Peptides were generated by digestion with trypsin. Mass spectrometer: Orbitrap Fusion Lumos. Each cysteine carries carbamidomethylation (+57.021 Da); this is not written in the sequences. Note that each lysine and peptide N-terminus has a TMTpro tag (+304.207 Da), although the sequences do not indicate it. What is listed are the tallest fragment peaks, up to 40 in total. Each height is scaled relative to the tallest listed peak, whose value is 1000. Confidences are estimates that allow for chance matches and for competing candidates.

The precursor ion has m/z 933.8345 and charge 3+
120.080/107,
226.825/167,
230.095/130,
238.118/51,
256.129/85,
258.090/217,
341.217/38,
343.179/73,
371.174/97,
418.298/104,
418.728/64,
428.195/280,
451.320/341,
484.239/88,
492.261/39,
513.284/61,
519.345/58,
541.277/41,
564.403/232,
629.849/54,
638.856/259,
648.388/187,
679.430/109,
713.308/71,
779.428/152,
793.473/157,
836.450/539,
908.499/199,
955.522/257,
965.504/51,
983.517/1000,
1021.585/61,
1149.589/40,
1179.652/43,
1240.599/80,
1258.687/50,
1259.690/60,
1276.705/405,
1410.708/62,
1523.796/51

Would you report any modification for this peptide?
No, none to report.

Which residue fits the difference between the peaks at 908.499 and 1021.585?
The two peaks differ by 113.086; this matches leucine or isoleucine (L/I), residue mass 113.084.

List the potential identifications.
- LTEMGFPCIGLPGTIDNDIK (confidence 99%)

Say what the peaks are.
983.52 b6; 836.45 b5; 1276.71 y9; 451.32 y1; 428.20 int PCIG; 638.86 y9²⁺; 955.52 a6; 564.40 y2; 258.09 int PC; 908.50 y5; 648.39 b3; 793.47 y4; 779.43 b4; 230.10 int PC-CO; 679.43 y3; 120.08 imm F; 418.30 b1; 371.17 int PCI; 484.24 int PGTID; 256.13 int PGT; 1240.60 b8; 1410.71 b10; 1021.59 y6; 1259.69 y9-NH3; 519.35 b2; 629.85 y9-H2O²⁺; 1523.80 b11; 238.12 int PGT-H2O; 965.50 b6-H2O; 1258.69 y9-H2O; 1179.65 y8; 541.28 int PCIGL

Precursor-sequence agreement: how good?
The computed m/z is 933.8354; the error is therefore -1.0 ppm.